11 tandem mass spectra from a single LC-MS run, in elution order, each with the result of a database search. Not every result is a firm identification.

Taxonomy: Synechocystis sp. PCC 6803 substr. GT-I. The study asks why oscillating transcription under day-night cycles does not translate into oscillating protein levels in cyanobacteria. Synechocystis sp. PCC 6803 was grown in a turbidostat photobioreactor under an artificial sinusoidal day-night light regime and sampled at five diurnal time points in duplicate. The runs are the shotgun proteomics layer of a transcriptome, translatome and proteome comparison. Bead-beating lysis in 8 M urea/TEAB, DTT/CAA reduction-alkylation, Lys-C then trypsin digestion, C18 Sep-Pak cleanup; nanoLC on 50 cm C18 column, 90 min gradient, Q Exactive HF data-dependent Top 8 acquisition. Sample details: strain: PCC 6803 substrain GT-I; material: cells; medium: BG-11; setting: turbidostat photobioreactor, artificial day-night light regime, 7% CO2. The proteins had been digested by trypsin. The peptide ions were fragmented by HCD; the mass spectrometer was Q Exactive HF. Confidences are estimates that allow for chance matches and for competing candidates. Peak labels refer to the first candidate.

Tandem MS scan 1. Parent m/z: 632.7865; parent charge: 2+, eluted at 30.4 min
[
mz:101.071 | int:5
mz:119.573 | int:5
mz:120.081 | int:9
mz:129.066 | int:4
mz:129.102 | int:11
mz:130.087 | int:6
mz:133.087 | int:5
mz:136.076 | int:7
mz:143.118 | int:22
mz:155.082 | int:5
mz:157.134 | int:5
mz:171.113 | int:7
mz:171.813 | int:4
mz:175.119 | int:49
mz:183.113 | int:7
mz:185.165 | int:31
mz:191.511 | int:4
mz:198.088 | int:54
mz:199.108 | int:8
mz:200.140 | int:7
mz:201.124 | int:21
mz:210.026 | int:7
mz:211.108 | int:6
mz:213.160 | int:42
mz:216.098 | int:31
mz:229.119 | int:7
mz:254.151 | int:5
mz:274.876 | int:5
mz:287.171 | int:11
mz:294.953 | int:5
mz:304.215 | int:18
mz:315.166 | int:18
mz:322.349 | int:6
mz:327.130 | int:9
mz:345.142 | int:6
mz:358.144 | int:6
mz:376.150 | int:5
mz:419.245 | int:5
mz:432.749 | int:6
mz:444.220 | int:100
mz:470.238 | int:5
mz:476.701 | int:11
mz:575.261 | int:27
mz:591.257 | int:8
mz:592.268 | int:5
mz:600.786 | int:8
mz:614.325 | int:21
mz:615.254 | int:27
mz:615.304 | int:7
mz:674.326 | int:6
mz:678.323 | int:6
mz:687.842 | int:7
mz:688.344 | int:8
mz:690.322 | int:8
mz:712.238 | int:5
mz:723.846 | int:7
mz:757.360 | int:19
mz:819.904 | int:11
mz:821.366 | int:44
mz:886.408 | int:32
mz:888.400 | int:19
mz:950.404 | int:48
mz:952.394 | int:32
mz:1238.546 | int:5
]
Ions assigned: 175.119 y1, 444.220 y4, 575.261 y5, 674.326 y6, 950.404 y8, 216.098 b3, 315.166 b4, 886.408 y8-64, 198.088 b3-18, 757.360 b8-64, 287.171 a4, 600.786 p-64^2+, 143.118 internal-AV-28, 155.082 internal-PG, 171.113 internal-AV, 201.124 internal-VE-28, 211.108 internal-VE-18, 229.119 internal-VE
What it could be:
- GSAVEM(ox)VMPGDR	0.70
- GSAVEMVM(ox)PGDR	0.30
The site of the modification is ambiguous.
Observed mass: 1263.558 Da

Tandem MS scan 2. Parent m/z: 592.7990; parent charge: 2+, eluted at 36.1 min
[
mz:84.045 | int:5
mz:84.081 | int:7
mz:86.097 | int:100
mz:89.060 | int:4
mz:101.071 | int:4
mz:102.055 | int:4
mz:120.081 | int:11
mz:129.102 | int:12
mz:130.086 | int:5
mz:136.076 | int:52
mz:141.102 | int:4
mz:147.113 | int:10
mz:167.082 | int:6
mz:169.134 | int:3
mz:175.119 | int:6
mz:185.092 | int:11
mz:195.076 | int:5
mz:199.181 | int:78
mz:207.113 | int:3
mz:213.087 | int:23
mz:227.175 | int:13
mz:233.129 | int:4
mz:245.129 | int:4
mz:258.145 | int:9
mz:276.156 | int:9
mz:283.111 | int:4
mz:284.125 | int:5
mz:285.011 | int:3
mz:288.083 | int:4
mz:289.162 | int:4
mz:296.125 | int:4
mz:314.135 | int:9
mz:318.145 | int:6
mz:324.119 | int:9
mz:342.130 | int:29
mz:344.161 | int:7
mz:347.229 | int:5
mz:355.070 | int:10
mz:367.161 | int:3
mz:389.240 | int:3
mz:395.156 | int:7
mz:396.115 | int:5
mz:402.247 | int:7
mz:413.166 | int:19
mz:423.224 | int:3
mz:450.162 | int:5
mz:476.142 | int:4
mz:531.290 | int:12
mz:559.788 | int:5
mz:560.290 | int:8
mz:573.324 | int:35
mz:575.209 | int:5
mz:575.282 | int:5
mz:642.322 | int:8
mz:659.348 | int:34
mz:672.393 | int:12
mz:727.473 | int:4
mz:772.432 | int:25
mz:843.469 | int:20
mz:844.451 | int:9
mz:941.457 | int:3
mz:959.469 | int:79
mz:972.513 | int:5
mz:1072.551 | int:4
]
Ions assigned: 175.119 y1, 289.162 y2, 402.247 y3, 531.290 y4, 659.348 y5, 772.432 y6, 843.469 y7, 972.513 y8, 213.087 b2, 342.130 b3, 413.166 b4, 642.322 y5-17, 195.076 b2-18, 324.119 b3-18, 395.156 b4-18, 185.092 a2, 314.135 a3, 84.045 Imm-E-18, 86.097 Imm-L/I, 101.071 Imm-Q, 102.055 Imm-E
What it could be:
- (+26)-EGEALQELNR	0.75
Observed mass: 1183.583 Da

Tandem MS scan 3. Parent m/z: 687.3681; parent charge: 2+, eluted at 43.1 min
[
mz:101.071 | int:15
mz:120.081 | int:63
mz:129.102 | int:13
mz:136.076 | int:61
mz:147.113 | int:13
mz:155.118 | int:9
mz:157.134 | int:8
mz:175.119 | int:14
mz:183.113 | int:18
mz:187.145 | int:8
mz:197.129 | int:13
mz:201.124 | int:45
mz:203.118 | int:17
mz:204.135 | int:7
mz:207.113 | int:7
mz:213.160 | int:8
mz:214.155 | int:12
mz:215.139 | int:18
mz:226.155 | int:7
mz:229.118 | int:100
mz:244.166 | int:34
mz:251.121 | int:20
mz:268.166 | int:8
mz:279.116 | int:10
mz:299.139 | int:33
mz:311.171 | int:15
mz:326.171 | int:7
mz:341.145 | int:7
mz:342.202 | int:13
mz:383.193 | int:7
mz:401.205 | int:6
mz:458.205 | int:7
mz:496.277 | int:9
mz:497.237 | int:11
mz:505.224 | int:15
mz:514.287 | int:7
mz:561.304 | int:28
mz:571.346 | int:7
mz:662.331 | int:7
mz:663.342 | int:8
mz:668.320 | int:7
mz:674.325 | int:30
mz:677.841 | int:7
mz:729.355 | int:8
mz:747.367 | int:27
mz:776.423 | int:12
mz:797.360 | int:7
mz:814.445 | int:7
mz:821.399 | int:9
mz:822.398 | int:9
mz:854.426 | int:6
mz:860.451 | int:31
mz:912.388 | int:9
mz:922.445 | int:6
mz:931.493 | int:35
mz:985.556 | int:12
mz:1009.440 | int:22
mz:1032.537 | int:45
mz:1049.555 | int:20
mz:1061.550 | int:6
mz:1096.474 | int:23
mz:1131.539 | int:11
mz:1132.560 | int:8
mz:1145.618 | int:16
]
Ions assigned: 147.113 y1, 244.166 y2, 561.304 y5, 747.367 y7, 860.451 y8, 931.493 y9, 1032.537 y10, 1145.618 y11, 229.118 b2, 342.202 b3, 514.287 b5, 129.102 y1-18, 226.155 y2-18, 729.355 y7-18, 496.277 b5-18, 201.124 a2, 187.145 internal-IT-28, 197.129 internal-IT-18, 215.139 internal-IT, 341.145 internal-S(fo)APG, 401.205 internal-TAIS(fo), 136.076 Imm-Y
What it could be:
- VEITAIS(fo)APGYPK	0.90
Modified residues: formylation on S7
Formula: C63H100N14O20
Monoisotopic mass: 1372.7238 Da
Observed mass: 1372.722 Da

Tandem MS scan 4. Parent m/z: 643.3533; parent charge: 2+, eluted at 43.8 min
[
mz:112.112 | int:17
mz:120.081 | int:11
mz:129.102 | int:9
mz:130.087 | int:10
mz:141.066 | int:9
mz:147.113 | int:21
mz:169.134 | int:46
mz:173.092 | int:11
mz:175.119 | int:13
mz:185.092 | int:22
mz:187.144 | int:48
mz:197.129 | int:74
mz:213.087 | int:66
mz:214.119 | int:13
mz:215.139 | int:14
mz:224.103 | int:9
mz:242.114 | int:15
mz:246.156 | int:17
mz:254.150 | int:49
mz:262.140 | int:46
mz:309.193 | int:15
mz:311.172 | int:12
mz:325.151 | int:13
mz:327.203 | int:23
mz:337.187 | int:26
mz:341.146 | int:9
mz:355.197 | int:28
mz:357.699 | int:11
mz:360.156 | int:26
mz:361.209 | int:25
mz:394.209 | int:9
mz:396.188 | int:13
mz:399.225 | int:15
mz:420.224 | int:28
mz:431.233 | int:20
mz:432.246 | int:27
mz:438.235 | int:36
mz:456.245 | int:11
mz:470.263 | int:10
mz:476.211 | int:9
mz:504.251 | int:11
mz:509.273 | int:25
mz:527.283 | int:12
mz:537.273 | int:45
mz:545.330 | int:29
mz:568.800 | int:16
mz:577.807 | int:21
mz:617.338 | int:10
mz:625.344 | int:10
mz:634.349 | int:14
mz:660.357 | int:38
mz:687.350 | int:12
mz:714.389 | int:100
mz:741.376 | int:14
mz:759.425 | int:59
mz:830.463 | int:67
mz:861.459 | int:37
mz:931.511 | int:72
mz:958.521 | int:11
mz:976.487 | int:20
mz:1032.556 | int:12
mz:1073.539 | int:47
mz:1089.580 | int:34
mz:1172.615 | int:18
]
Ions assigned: 147.113 y1, 262.140 y2, 361.209 y3, 432.246 y4, 545.330 y5, 660.357 y6, 759.425 y7, 830.463 y8, 931.511 y9, 1032.556 y10, 1089.580 y11, 197.129 b2, 254.150 b3, 355.197 b4, 456.245 b5, 527.283 b6, 741.376 b8, 129.102 y1-18, 130.087 y1-17, 337.187 b4-18, 438.235 b5-18, 509.273 b6-18, 112.112 a1, 169.134 a2, 327.203 a4, 634.349 p-18^2+, 173.092 internal-TA, 399.225 internal-AVDL
What it could be:
- (+26)-LGGTTAVDLAVDK	0.80
Observed mass: 1284.692 Da

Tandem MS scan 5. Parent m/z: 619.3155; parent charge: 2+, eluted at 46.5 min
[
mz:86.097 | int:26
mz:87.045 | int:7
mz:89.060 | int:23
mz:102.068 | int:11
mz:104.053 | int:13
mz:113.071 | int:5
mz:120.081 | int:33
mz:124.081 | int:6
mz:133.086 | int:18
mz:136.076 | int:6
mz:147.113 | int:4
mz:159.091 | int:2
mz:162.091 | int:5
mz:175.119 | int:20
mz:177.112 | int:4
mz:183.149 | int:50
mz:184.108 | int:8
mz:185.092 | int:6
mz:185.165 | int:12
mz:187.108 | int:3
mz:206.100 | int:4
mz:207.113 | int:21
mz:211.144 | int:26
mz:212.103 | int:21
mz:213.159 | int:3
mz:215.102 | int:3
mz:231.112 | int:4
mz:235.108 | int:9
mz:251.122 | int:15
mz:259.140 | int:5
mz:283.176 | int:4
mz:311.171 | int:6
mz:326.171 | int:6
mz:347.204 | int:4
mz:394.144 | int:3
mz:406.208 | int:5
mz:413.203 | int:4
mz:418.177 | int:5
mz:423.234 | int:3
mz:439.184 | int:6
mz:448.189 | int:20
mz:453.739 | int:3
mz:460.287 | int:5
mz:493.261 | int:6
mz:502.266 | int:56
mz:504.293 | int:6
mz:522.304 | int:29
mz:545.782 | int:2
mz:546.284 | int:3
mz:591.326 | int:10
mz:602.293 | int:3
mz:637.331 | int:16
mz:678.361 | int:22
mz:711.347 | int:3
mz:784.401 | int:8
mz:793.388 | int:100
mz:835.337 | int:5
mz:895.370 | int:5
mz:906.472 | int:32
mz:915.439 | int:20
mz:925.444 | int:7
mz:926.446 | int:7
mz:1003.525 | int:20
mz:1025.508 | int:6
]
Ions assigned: 175.119 y1, 347.204 y3, 460.287 y4, 591.326 y5, 678.361 y6, 793.388 y7, 906.472 y8, 453.739 y8^2+, 1003.525 y9, 502.266 y9^2+, 545.782 y10^2+, 235.108 b2, 493.261 y9-18^2+, 207.113 a2, 183.149 internal-PL-28, 185.092 internal-SP, 211.144 internal-PL, 326.171 internal-PLN(deam), 413.203 internal-SPLN(deam), 86.097 Imm-L/I, 104.053 Imm-M, 120.081 Imm-F
What it could be:
- FSPLN(deam)SMLTAR	0.99
Modified residues: deamidation on N5
Formula: C54H88N14O17S
Monoisotopic mass: 1236.6173 Da
Observed mass: 1236.616 Da

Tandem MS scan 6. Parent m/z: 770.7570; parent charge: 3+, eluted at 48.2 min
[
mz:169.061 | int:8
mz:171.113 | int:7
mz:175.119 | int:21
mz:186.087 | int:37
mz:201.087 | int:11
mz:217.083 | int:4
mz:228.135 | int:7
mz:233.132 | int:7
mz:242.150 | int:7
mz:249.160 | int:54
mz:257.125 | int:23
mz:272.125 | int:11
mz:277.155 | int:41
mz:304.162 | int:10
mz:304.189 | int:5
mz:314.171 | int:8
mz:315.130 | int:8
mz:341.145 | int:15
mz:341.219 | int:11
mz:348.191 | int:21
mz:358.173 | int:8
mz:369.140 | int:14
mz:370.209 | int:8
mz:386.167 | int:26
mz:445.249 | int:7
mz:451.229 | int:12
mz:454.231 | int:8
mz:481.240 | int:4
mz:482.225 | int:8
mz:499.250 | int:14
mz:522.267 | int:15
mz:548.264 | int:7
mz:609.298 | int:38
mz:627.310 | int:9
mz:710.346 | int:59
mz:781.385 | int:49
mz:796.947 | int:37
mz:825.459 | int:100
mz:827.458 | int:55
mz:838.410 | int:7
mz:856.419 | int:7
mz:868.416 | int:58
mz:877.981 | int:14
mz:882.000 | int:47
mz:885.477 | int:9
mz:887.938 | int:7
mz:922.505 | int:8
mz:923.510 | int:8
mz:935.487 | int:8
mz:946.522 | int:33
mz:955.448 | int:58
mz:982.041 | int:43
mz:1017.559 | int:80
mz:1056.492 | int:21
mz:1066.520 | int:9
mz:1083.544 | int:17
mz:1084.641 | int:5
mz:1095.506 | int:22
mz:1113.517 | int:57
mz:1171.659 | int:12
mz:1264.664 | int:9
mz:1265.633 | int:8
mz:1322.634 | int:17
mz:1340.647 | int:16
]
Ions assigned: 175.119 y1, 885.477 y9, 796.947 y15^2+, 825.459 y16^2+, 882.000 y17^2+, 946.522 y18^2+, 982.041 y19^2+, 1017.559 y20^2+, 277.155 b2, 348.191 b3, 249.160 a2, 272.125 internal-AAE, 314.171 internal-AEL
What it could be:
- YLAAELGPQNIRVN(deam)GISAGPIR	0.70
Observed mass: 2309.249 Da

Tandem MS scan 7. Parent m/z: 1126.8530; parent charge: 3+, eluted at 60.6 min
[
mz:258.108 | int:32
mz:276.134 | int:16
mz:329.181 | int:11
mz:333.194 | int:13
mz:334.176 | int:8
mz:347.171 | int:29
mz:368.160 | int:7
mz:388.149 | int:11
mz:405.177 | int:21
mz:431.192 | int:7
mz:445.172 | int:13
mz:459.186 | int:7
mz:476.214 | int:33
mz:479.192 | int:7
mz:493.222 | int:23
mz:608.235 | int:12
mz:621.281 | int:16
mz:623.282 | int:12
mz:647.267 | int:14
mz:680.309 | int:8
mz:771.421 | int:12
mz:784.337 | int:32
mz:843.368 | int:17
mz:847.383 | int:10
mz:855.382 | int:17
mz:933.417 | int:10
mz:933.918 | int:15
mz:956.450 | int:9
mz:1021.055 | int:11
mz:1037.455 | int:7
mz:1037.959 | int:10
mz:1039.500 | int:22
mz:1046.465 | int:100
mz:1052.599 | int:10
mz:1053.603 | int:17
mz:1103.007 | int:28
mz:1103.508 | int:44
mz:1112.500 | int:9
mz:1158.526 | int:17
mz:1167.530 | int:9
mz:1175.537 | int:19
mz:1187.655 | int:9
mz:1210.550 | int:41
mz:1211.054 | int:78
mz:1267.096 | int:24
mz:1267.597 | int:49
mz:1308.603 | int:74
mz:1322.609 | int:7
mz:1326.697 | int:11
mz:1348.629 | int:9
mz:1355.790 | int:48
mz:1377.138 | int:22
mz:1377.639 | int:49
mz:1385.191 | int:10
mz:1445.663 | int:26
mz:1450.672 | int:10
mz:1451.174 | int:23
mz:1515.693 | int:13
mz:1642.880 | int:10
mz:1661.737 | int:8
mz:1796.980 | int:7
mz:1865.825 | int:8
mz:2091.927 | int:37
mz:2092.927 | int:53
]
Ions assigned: 333.194 y2, 493.222 y3, 621.281 y4, 784.337 y5, 855.382 y6, 1039.500 y8, 1308.603 y11, 1445.663 y12, 1661.737 y14, 1865.825 y16, 933.417 y16^2+, 2091.927 y18, 1046.465 y18^2+, 1103.007 y19^2+, 1210.550 y21^2+, 1267.096 y22^2+, 1348.629 y23^2+, 1377.138 y24^2+, 1450.672 y25^2+, 347.171 b3, 476.214 b4, 623.282 b5, 680.309 b6, 843.368 b7, 956.450 b8, 1037.455 y18-18^2+, 1037.959 y18-17^2+, 1158.526 y20-17^2+, 459.186 b4-17, 1267.597 b11-17, 258.108 internal-QE, 276.134 internal-FQ, 329.181 internal-LSQ, 334.176 internal-GYL, 368.160 internal-FGY, 405.177 internal-FQE, 431.192 internal-PEGF, 647.267 internal-PEGFTD, 933.918 y16^2+ 13C, 1103.508 y19^2+ 13C, 1211.054 y21^2+ 13C, 1377.639 y24^2+ 13C, 1451.174 y25^2+ 13C, 2092.927 y18 13C
What it could be:
- AFQEFGYLSQLPEGFTDHPGDALAYQC(cam)WK at M+3	0.98
Modified residues: carbamidomethylation on C27
Formula: C156H215N37O46S
Monoisotopic mass: 3374.5343 Da
Observed mass: 3377.537 Da (M+3 peak)

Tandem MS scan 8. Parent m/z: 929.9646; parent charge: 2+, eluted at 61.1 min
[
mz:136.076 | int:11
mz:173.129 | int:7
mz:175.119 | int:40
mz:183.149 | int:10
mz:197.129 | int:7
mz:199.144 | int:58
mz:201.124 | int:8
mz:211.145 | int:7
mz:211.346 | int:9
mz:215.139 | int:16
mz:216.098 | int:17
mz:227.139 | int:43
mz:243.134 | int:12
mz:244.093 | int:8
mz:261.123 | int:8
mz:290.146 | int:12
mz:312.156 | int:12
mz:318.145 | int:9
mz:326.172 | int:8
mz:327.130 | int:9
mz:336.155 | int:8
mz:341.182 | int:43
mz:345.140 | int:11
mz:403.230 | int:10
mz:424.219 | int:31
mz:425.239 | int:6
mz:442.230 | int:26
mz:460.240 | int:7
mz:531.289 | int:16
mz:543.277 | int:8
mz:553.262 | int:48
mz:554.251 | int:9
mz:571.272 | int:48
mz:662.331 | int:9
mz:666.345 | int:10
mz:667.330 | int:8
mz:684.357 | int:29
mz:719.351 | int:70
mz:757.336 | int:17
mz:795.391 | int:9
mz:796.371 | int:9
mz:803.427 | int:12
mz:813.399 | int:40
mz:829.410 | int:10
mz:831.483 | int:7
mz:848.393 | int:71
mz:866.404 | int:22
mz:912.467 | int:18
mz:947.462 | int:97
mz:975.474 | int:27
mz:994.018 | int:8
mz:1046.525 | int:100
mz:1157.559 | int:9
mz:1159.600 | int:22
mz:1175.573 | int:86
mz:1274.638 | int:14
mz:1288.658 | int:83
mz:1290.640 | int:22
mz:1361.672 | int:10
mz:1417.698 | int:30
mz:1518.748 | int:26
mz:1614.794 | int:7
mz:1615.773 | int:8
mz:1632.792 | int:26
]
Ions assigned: 175.119 y1, 290.146 y2, 403.230 y3, 531.289 y4, 662.331 y5, 719.351 y6, 848.393 y7, 947.462 y8, 1046.525 y9, 1175.573 y10, 1288.658 y11, 1417.698 y12, 1518.748 y13, 1632.792 y14, 227.139 b2, 341.182 b3, 442.230 b4, 571.272 b5, 684.357 b6, 813.399 b7, 912.467 b8, 1157.559 y10-18, 1614.794 y14-18, 1615.773 y14-17, 424.219 b4-18, 553.262 b5-18, 554.251 b5-17, 666.345 b6-18, 667.330 b6-17, 795.391 b7-18, 796.371 b7-17, 199.144 a2, 543.277 a5, 215.139 internal-EL-28, 216.098 internal-NT, 243.134 internal-EL, 327.130 internal-NTE-18, 345.140 internal-NTE
What it could be:
- (+26)-SLNTELEVVEGMQIDR	0.60
Observed mass: 1857.915 Da

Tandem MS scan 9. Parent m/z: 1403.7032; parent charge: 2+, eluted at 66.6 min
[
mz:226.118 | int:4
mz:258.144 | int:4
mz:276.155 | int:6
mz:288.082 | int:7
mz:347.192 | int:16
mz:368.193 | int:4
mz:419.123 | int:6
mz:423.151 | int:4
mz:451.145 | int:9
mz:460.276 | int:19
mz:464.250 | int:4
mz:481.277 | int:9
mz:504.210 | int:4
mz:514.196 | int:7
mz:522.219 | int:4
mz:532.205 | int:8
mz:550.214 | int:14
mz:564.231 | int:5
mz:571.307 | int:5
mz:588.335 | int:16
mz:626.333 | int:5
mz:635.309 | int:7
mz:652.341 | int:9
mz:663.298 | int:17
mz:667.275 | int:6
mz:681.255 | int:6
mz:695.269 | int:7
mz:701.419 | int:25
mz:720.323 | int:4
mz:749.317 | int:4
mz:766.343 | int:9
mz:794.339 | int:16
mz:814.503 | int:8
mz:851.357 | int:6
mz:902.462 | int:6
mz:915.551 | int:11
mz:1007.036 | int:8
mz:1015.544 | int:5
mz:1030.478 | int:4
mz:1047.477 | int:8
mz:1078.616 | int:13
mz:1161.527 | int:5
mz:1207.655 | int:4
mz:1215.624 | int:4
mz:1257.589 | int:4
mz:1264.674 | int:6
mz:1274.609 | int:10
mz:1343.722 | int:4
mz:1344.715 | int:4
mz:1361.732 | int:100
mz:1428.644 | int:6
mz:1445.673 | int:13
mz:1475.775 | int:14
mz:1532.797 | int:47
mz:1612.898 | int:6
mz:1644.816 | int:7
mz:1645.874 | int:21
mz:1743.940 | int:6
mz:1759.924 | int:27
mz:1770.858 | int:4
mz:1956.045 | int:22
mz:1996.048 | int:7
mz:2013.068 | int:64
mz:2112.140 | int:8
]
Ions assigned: 276.155 y2, 347.192 y3, 460.276 y4, 588.335 y5, 701.419 y6, 814.503 y7, 915.551 y8, 1078.616 y9, 1207.655 y10, 1264.674 y11, 1361.732 y12, 1475.775 y13, 1532.797 y14, 1645.874 y15, 1759.924 y16, 1956.045 y18, 2013.068 y19, 1007.036 y19^2+, 2112.140 y20, 532.205 b5, 695.269 b6, 794.339 b7, 851.357 b8, 1047.477 b10, 1161.527 b11, 1274.609 b12, 1445.673 b14, 258.144 y2-18, 571.307 y5-17, 1343.722 y12-18, 1344.715 y12-17, 1996.048 y19-17, 1215.624 y23-17^2+, 514.196 b5-18, 1257.589 b12-17, 1428.644 b14-17, 504.210 a5, 667.275 a6, 766.343 a7, 288.082 internal-N(deam)GD, 368.193 internal-GPVN, 419.123 internal-MN(deam)GD, 451.145 internal-N(deam)GDY, 481.277 internal-PVNLG
What it could be:
- LMN(deam)GDYVGPVNLGNPGEYTILQLAEK	0.90
Modified residues: deamidation on N3
Formula: C125H196N30O41S
Monoisotopic mass: 2805.3895 Da
Observed mass: 2805.392 Da

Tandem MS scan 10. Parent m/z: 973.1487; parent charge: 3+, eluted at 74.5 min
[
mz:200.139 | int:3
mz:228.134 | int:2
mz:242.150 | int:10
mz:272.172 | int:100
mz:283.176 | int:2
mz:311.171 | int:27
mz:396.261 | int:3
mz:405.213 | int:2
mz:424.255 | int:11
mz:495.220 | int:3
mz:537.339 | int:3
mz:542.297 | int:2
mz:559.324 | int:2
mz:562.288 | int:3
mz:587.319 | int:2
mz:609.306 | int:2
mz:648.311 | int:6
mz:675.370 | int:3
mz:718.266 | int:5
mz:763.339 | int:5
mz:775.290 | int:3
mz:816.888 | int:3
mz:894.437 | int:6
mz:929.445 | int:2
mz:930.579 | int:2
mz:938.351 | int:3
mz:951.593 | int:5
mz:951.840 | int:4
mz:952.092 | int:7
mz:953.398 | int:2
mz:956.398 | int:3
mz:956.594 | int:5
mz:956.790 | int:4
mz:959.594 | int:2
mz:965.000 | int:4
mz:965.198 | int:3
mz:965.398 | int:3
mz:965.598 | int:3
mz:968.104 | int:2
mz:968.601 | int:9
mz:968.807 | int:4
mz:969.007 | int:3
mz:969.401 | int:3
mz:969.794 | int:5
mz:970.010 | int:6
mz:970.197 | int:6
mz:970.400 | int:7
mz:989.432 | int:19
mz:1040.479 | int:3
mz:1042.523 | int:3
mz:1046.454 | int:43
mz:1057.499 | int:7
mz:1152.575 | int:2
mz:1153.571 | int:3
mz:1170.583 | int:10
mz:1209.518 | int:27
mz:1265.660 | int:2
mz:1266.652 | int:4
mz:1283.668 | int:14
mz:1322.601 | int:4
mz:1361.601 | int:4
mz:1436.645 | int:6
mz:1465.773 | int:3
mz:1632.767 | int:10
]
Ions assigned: 272.172 y2, 648.311 y5, 763.339 y6, 989.432 y8, 495.220 y8^2+, 1046.454 y9, 1209.518 y10, 1322.601 y11, 1436.645 y12, 1632.767 y14, 816.888 y14^2+, 242.150 b2, 405.213 b3, 609.306 b5, 894.437 b8, 1057.499 b9, 1170.583 b10, 1283.668 b11, 1040.479 b9-17, 1152.575 b10-18, 1265.660 b11-18, 1266.652 b11-17, 200.139 internal-NL-28, 228.134 internal-NL, 311.171 internal-PVN, 424.255 internal-LPVN, 587.319 internal-PVNLY, 718.266 internal-PEDNFD, 1153.571 b10-18 13C
What it could be:
- LQYGFN(deam)GIYLLPVNLYGPEDNFDPR at M+2	0.90
Modified residues: deamidation on N6
Formula: C137H195N31O40
Monoisotopic mass: 2914.4178 Da
Observed mass: 2916.424 Da (M+2 peak)

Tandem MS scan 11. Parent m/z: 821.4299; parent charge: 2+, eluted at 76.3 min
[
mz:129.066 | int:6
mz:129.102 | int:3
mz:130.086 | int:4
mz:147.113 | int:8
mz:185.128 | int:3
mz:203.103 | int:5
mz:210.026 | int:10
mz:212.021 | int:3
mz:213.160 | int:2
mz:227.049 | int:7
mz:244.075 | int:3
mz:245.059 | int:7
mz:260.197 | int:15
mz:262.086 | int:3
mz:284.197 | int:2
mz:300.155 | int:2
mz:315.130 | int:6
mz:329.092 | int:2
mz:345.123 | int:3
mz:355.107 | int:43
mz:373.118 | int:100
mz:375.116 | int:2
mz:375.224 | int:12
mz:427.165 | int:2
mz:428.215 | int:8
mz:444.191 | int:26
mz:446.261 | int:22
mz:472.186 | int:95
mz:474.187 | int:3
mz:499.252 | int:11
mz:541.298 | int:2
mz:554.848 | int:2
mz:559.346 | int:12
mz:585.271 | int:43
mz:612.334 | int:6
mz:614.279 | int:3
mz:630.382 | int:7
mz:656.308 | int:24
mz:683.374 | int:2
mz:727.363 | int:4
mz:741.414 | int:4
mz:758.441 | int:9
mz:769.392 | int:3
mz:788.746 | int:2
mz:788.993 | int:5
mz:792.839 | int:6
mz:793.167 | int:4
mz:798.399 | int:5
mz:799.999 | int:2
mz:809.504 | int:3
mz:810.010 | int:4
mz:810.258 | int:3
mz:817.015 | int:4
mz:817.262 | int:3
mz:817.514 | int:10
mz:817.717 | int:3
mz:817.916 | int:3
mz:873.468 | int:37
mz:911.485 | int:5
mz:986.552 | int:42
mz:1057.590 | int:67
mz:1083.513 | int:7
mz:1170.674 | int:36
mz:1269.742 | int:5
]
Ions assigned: 147.113 y1, 260.197 y2, 375.224 y3, 446.261 y4, 559.346 y5, 630.382 y6, 758.441 y7, 873.468 y8, 986.552 y9, 1057.590 y10, 1170.674 y11, 1269.742 y12, 245.059 b2, 373.118 b3, 472.186 b4, 585.271 b5, 656.308 b6, 769.392 b7, 1083.513 b10, 129.102 y1-18, 130.086 y1-17, 741.414 y7-17, 227.049 b2-18, 355.107 b3-18, 345.123 a3, 444.191 a4, 185.128 internal-LA, 213.160 internal-VL, 284.197 internal-VLA, 300.155 internal-AID, 315.130 internal-DQA, 428.215 internal-AIDQ
What it could be:
- C(pyrocam)TQVLAIDQAIADLK	0.75
Observed mass: 1640.845 Da